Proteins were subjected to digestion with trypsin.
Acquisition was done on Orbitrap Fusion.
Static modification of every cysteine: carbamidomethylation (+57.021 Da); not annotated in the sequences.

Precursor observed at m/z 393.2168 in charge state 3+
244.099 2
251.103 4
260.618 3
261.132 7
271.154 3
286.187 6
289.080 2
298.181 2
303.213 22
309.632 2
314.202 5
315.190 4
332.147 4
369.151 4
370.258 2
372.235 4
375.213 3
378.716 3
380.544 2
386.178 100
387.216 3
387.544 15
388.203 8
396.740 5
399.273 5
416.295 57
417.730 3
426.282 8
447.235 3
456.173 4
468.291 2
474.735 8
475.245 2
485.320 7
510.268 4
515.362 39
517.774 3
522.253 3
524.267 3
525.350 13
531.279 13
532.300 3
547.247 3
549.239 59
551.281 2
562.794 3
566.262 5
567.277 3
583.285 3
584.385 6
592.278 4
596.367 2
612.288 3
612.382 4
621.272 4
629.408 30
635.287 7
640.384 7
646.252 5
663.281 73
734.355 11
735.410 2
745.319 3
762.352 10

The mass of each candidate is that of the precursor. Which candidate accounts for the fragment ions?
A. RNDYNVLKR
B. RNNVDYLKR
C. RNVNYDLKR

RNDYNVLKR, listed as A. The matched b and y ions number 11 for A, 4 for B and 4 for C.

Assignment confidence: 99%
Interpreted peaks:
* 271.154 = b2
* 286.187 = y2-NH3
* 303.213 = y2
* 332.147 = b5²⁺
* 369.151 = b3-NH3
* 386.178 = b3
* 387.216 = precursor-H2O³⁺
* 387.544 = precursor-NH3³⁺
* 396.740 = y6²⁺
* 399.273 = y3-NH3
* 416.295 = y3
* 515.362 = y4
* 549.239 = b4
* 612.382 = y5-NH3
* 629.408 = y5
* 635.287 = a5
* 646.252 = b5-NH3
* 663.281 = b5
* 734.355 = a6
* 745.319 = b6-NH3
* 762.352 = b6